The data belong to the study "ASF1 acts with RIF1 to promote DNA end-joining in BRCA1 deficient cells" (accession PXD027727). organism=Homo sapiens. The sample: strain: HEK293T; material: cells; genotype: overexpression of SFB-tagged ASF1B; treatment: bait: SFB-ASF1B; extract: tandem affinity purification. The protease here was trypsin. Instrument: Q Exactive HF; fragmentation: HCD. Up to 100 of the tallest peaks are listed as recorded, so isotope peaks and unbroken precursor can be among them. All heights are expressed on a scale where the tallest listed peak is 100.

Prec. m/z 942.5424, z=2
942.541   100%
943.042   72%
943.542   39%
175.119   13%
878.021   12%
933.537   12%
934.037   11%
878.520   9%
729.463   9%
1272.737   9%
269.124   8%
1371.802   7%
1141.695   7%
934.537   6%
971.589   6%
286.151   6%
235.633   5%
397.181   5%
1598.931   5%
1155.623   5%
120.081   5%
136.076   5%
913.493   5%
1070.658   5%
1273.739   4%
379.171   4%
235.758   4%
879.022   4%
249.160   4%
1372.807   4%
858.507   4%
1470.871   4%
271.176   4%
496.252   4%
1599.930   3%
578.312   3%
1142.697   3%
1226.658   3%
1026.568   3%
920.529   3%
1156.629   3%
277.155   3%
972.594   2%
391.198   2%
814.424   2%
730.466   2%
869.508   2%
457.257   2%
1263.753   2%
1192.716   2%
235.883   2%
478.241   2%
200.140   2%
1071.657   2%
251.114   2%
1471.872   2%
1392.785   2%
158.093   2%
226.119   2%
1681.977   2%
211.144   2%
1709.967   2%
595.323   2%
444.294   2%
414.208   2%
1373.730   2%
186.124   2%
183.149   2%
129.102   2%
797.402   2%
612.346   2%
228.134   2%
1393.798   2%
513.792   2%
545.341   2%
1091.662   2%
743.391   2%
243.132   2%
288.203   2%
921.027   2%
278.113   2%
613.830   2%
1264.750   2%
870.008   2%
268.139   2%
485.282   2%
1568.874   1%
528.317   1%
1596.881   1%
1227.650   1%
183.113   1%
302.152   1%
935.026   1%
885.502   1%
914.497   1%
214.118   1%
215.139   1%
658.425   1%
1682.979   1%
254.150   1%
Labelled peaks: y1-NH3 (158.093) | y1 (175.119) | int QV-CO (200.140) | int LT (215.139) | int QV (228.134) | int LE (243.132) | b2-H2O (268.139) | b2-NH3 (269.124) | y2-NH3 (271.176) | b2 (286.151) | y2 (288.203) | int VMA (302.152) | b3-NH3 (397.181) | b3 (414.208) | y4 (444.294) | b4-NH3 (496.252) | b9(2+) (513.792) | y5-NH3 (528.317) | y5 (545.341) | b10(2+) (578.312) | b5-NH3 (595.323) | b5 (612.346) | b11(2+) (613.830) | y6 (658.425) | y7 (729.463) | y7 isotope (730.466) | b6 (743.391) | b7-NH3 (797.402) | b7 (814.424) | y8 (858.507) | y16-NH3(2+) (869.508) | y16-NH3(2+) isotope (870.008) | y16(2+) (878.021) | y16(2+) isotope (878.520) | y16(2+) 2nd isotope (879.022) | a8 (885.502) | b8 (913.493) | b8 isotope (914.497) | prec-H2O(2+) (933.537) | prec-H2O(2+) isotope (934.037) | prec-H2O(2+) 2nd isotope (934.537) | prec(2+) (942.541) | prec(2+) isotope (943.042) | prec(2+) 2nd isotope (943.542) | y9 (971.589) | y9 isotope (972.594) | b9 (1026.568) | y10 (1070.658) | y10 isotope (1071.657) | y11 (1141.695) | y11 isotope (1142.697) | b10 (1155.623) | b10 isotope (1156.629) | b11 (1226.658) | y12 (1272.737) | y12 isotope (1273.739) | y13 (1371.802) | y13 isotope (1372.807) | y14 (1470.871) | y14 isotope (1471.872) | a15 (1568.874) | b15 (1596.881) | y15 (1598.931) | y15 isotope (1599.930) | a16 (1681.977) | a16 isotope (1682.979) | b16 (1709.967)
Plausible peptides:
  ERQVVMAVLEALTGVLR | very high, 99%
Modifications: none | Formula: C82H146N24O24S | Backbone bonds with an ion: 15 of 16 | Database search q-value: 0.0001 | Organism: Homo sapiens | Precursor neutral mass: 1883.070 Da | Residues the ladder does not order: G14-V15